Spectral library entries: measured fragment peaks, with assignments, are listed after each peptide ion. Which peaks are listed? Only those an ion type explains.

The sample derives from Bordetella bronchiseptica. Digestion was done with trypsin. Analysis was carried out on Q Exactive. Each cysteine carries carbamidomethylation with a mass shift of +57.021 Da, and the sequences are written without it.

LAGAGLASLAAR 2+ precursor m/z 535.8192
- 112.087=0.10 = Imm-R-NH3
- 157.133=0.38 = a2
- 158.092=0.18 = y1-NH3
- 175.119=1.00 = y1
- 185.128=0.26 = b2
- 186.088=0.08 = internal GAG
- 200.103=0.23 = internal AGA
- 242.149=0.32 = b3
- 246.156=0.06 = y2
- 317.195=0.08 = y3
- 342.212=0.12 = y7-H2O^2
- 430.274=0.07 = y4
- 517.305=0.18 = y5
- 588.348=0.30 = y6
- 701.429=0.15 = y7
- 741.432=0.07 = y8-NH3
- 758.443=0.31 = y8
- 886.514=0.31 = y10
- 957.542=0.09 = y11
Probability: 0.99

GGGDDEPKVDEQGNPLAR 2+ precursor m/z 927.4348
- 112.087=0.02 = Imm-R-NH3
- 115.051=0.05 = b2
- 158.093=0.04 = y1-NH3
- 172.071=0.08 = b3
- 173.056=0.04 = internal GD
- 175.119=0.45 = y1
- 183.150=0.05 = internal PL-CO
- 211.145=0.07 = internal PL
- 226.155=1.00 = internal PK
- 229.129=0.04 = y2-NH3
- 230.077=0.05 = internal GGD
- 231.061=0.03 = internal DD
- 245.077=0.09 = internal DE
- 246.156=0.16 = y2
- 269.088=0.03 = b4-H2O
- 282.180=0.02 = internal PLA
- 287.099=0.17 = b4
- 288.081=0.08 = internal GDD
- 325.224=0.12 = internal PKV
- 342.130=0.03 = internal DEP
- 345.104=0.05 = internal GGDD
- 359.241=0.04 = y3
- 384.113=0.16 = b5-H2O
- 402.126=0.15 = b5
- 439.266=0.12 = y4-NH3
- 440.251=0.12 = internal PKVD
- 456.293=0.47 = y4
- 503.174=0.02 = a6
- 513.157=0.11 = b6-H2O
- 531.170=0.15 = b6
- 553.309=0.04 = y5-NH3
- 569.295=0.10 = internal PKVDE
- 570.339=0.08 = y5
- 613.829=0.05 = y11^2
- 627.359=0.28 = y6
- 628.221=0.03 = b7
- 662.355=0.49 = y12^2
- 697.352=0.07 = internal PKVDEQ
- 717.870=0.13 = y13-H2O^2
- 726.874=0.04 = y13^2
- 755.418=0.29 = y7
- 756.314=0.04 = b8
- 784.389=0.09 = y14^2
- 827.391=0.10 = a9
- 837.372=0.08 = b9-H2O
- 855.387=0.21 = b9
- 866.441=0.05 = y8-H2O
- 870.417=0.03 = y16^2
- 884.460=0.48 = y8
- 918.425=0.07 = parent-H2O^2
- 918.931=0.10 = parent-NH3^2
- 952.393=0.03 = b10-H2O
- 970.411=0.14 = b10
- 982.463=0.05 = y9-NH3
- 999.486=0.97 = y9
- 1098.556=0.68 = y10
- 1226.647=0.17 = y11
- 1306.689=0.06 = y12-NH3
- 1323.702=0.79 = y12
- 1452.749=0.04 = y13
Probability: 0.99

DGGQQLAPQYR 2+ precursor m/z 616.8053
- 101.072=0.30 = Imm-Q
- 112.087=0.08 = Imm-R-NH3
- 136.076=0.21 = Imm-Y
- 145.061=0.08 = a2
- 158.092=0.15 = y1-NH3
- 173.056=0.29 = b2
- 175.120=0.43 = y1
- 212.066=0.14 = b3-H2O
- 230.077=0.17 = b3
- 243.109=0.12 = internal GGQ
- 321.155=0.07 = y2-NH3
- 338.181=0.08 = y2
- 340.126=0.06 = b4-H2O
- 358.135=0.16 = b4
- 469.167=0.07 = b5-NH3
- 546.268=0.14 = y4-NH3
- 563.295=1.00 = y4
- 599.277=0.12 = b6
- 634.331=0.76 = y5
- 747.415=0.47 = y6
- 858.454=0.13 = y7-NH3
- 875.475=0.29 = y7
Probability: 0.99